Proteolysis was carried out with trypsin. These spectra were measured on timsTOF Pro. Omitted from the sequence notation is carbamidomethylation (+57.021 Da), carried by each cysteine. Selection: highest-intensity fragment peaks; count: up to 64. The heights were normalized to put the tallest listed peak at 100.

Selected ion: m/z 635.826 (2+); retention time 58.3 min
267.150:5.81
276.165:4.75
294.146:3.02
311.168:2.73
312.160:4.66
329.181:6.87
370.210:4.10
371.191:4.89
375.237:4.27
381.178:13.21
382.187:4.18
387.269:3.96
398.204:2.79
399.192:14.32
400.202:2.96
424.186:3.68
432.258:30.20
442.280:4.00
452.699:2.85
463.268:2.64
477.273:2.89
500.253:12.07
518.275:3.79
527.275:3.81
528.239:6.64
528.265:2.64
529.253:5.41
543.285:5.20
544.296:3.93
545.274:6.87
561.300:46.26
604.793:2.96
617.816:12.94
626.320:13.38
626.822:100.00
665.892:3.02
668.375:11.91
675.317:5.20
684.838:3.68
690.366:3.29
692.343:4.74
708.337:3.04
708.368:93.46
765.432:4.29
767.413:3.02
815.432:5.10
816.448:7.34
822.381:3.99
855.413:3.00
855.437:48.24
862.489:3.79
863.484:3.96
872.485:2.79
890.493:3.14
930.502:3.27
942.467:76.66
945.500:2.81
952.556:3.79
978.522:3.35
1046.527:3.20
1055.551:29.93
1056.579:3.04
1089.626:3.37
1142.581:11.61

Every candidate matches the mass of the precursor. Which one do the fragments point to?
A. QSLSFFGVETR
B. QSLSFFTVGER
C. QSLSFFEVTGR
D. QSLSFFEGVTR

Answer: D

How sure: very strong
Ion assignments: [(276.165, "y2"), (311.168, "b3-H2O"), (312.160, "b3-NH3"), (329.181, "b3"), (375.237, "y3"), (398.204, "b4-H2O"), (399.192, "b4-NH3"), (424.186, "int FFE"), (432.258, "y4"), (543.285, "y5-H2O"), (545.274, "b5-H2O"), (561.300, "y5"), (626.822, "precursor-H2O(2+)"), (692.343, "b6-H2O"), (708.368, "y6"), (855.437, "y7"), (942.467, "y8"), (1055.551, "y9"), (1142.581, "y10")]